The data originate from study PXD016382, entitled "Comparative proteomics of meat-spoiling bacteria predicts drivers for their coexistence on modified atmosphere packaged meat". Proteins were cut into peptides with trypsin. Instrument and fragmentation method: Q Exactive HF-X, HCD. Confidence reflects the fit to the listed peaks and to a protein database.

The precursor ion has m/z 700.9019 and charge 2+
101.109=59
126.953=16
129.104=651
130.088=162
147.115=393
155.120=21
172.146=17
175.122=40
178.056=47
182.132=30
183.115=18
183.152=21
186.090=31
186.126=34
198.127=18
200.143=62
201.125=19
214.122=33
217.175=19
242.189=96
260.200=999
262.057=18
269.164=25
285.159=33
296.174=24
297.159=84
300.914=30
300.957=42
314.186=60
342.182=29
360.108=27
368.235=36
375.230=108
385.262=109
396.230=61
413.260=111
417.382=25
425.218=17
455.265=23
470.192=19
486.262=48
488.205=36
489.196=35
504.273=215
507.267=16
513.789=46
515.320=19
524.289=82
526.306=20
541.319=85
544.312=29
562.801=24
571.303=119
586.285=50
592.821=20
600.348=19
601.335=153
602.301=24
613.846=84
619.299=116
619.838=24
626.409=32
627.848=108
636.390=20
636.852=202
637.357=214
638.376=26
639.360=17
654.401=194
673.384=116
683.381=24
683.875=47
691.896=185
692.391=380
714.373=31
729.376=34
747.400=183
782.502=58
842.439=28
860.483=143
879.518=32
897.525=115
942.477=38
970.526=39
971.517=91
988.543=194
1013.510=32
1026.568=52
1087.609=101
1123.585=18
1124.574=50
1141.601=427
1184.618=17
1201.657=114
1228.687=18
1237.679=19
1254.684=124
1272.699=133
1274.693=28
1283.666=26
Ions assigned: y1 +K (147.115) | y2 +L (260.200) | y3 +D (375.230) | y4 +E (504.273) | y5 +D (619.299) | y6 +K (747.400) | y7 +I (860.483) | y8 +Q (988.543) | y9 +V (1087.609) | y9++ (544.312) | y10 +N (1201.657) | y10++ (601.335) | y11 +A (1272.699) | y11++ (636.852) | b2 +KA (200.143) | b3 +N (314.186) | b4 +V (413.260) | b5 +Q (541.319) | b6 +I (654.401) | b7 +K (782.502) | b8 +D (897.525) | b9 +E (1026.568) | b9++ (513.789) | b10 +D (1141.601) | b10++ (571.303) | b11 +L (1254.684) | b11++ (627.848) | y1-H2O (129.104) | y1-NH3 (130.088) | y2-H2O (242.189) | y4-H2O (486.262) | y8-H2O (970.526) | y8-NH3 (971.517) | y10-NH3 (1184.618) | y10-NH3++ (592.821) | b2-H2O (182.132) | b2-NH3 (183.115) | b3-H2O (296.174) | b3-NH3 (297.159) | b4-NH3 (396.230) | b5-NH3 (524.289) | b6-H2O (636.390) | b8-H2O (879.518) | b10-H2O (1123.585) | b10-NH3 (1124.574) | a1 (101.109) | a2 (172.146) | a4 (385.262) | a6 (626.409) | prec-H2O++ (691.896) | prec-NH3++ (692.391) | AN internal (186.090) | NV-CO internal (186.126) | NV internal (214.122) | ANV internal (285.159) | NVQ internal (342.182) | DED internal (360.108) | NVQI internal (455.265) | KDED internal (488.205) | y11++ isotope (637.357)
Proposed sequence: KANVQIKDEDLK
Match confidence: 0.99
Mods: none
Chemical formula: C60H105N17O21
Share of listed intensity explained: 86%
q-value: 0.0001
Protein's organism: Carnobacterium maltaromaticum
Observed mass: 1399.789 Da
Stretches of unproven order: none